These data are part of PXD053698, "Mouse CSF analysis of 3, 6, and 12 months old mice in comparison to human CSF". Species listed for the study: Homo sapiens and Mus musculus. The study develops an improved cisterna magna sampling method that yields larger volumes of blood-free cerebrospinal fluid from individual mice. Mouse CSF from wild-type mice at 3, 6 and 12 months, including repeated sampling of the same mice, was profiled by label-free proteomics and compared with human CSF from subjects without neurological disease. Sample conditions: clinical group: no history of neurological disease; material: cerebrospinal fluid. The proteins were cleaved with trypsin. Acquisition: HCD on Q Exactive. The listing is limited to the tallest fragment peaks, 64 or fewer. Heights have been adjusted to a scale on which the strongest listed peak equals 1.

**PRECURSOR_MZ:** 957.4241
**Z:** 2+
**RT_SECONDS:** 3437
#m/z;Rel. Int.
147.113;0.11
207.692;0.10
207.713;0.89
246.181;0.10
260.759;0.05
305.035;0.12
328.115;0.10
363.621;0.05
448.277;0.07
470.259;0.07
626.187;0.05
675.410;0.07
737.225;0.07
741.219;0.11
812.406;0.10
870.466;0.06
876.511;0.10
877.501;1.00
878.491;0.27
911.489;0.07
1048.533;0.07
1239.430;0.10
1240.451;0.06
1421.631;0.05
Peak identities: y1+ 147.113, y2+ 246.181, b3-H2O+ 328.115, y4+ 448.277, y6+ 675.410, y7+ 812.406, y8+ 911.489, y9+ 1048.533, b10+ 1239.430
Possible sequences:
1. DTEEEDFHVDQVTTVK with a sodium ion in place of a proton (+21.982 Da); the site is not settled (prob. 40%)